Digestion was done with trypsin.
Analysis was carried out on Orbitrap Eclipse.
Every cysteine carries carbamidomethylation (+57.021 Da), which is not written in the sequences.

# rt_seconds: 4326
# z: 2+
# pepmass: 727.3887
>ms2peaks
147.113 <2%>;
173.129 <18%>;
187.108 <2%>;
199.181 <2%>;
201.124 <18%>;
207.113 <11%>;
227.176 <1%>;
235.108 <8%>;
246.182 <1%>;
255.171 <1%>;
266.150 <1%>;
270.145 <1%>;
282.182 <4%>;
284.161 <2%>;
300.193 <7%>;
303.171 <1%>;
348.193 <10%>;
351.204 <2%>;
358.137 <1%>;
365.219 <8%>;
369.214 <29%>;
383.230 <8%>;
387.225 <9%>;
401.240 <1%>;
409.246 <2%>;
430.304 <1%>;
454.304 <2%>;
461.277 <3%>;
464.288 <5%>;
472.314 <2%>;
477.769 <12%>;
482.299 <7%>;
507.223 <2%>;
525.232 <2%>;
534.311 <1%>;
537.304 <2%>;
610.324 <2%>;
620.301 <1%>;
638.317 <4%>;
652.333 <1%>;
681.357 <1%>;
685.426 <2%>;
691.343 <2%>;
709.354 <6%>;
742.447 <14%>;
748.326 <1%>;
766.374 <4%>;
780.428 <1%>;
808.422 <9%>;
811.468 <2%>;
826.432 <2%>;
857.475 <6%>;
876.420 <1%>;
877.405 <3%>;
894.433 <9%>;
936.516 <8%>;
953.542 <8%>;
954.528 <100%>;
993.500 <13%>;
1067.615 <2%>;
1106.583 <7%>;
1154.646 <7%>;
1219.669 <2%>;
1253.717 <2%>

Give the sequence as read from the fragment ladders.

Precursor at m/z 727.3887 and 2+, hence neutral mass 1452.763 Da.

y ladder, read from the C-terminal end, beginning with water plus a proton (19.018):
y1 147.113: +128.095 = K
y2 246.182: +99.069 = V
y3 409.246: +163.064 = Y
y4 537.304: +128.058 = Q
y5 652.333: +115.029 = D
y6 766.374: +114.041 = N
y7 894.433: +128.059 = Q
y8 993.500: +99.067 = V
y9 1106.583: +113.083 = L/I
y10 1219.669: +113.086 = L/I
Whole peptide (MH+) minus the last y ion: 234.10 = possibly A + Y, or F + S, or H + P (order not shown)

b-ion series, N-terminus onward, starting at 1.007 (a proton):
b2 235.108: +234.101 = possibly A + Y, or F + S, or H + P (order not shown)
b3 348.193: +113.085 = L/I
b4 461.277: +113.084 = L/I

Result: {234.101}LLVQNDQYVK, incomplete where a mass is shown. I and L are not distinguished.

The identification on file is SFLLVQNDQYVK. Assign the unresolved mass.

SF accounts for the 234.101 gap (calc. 234.100).
Peptide mass: 1452.761 Da (calculated).

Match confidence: 0.99
Ion assignments:
147.11: y1
207.11: a2
235.11: b2
246.18: y2
348.19: b3
409.25: y3
461.28: b4
537.30: y4
652.33: y5
766.37: y6
876.42: y7-H2O
877.41: y7-NH3
894.43: y7
993.50: y8
1106.58: y9
1219.67: y10
Probably mixed in: TVVSIPNGPSALAVK (2+, m/z 726.92): b2 201.12, b3 300.19, b4 387.23, y4 430.30, y7 685.43, y8 742.45, y10 953.54